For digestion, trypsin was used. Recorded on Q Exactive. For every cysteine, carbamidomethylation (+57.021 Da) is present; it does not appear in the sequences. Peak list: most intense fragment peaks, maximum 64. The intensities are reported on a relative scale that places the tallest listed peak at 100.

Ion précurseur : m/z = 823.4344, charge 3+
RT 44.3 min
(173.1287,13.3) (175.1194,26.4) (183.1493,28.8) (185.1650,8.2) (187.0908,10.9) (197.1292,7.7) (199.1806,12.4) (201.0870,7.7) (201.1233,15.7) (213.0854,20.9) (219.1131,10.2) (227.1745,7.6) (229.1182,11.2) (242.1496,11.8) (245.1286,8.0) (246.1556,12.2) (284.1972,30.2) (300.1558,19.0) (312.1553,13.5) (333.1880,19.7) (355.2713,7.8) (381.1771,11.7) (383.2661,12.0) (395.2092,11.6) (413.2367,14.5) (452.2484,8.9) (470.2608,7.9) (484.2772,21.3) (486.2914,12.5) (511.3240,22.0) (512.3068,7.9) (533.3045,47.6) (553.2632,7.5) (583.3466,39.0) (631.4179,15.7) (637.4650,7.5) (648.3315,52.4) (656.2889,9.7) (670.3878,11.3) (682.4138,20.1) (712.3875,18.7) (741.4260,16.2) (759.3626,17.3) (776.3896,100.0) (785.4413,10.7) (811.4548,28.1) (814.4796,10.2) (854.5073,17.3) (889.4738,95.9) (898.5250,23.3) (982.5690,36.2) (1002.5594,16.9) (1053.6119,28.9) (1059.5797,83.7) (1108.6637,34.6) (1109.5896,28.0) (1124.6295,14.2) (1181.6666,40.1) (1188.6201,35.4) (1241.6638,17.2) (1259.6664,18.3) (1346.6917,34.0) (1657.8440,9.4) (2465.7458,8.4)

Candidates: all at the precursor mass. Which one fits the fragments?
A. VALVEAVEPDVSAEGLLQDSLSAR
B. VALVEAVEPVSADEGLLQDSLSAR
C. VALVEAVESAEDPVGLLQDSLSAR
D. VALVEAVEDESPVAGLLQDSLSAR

Pick A, VALVEAVEPDVSAEGLLQDSLSAR. The number of matched b and y ions is 19 for A, 17 for B, 16 for C and 16 for D.

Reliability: confident
Assignments: 776.3896: y7, 889.4738: y8, 1059.5797: y10, 648.3315: y6, 533.3045: y5, 583.3466: b6, 1188.6201: y11, 1346.6917: y13, 284.1972: b3, 811.4548: b8, 175.1194: y1, 213.0854: internal PD, 682.4138: b7, 333.1880: y3, 300.1558: internal VEA, 1259.6664: y12, 759.3626: y7-NH3, 1002.5594: y9, 201.1233: internal SL, 413.2367: internal ALVE, 312.1553: internal PDV, 173.1287: internal SL-CO, 199.1806: internal LL-CO, 246.1556: y2, 383.2661: b4, 242.1496: internal LQ, 229.1182: internal VE, 1657.8440: y16, 470.2608: internal LLQD, 512.3068: b5, 355.2713: a4, 201.0870: internal EA, 227.1745: internal LL
Likely interfering peptide: FAMLGAAGAIAPEVLGR (2+), giving 219.1131: b2, 670.3878: y6, 741.4260: y7, 854.5073: y8, 982.5690: y10, 1053.6119: y11, 1181.6666: y13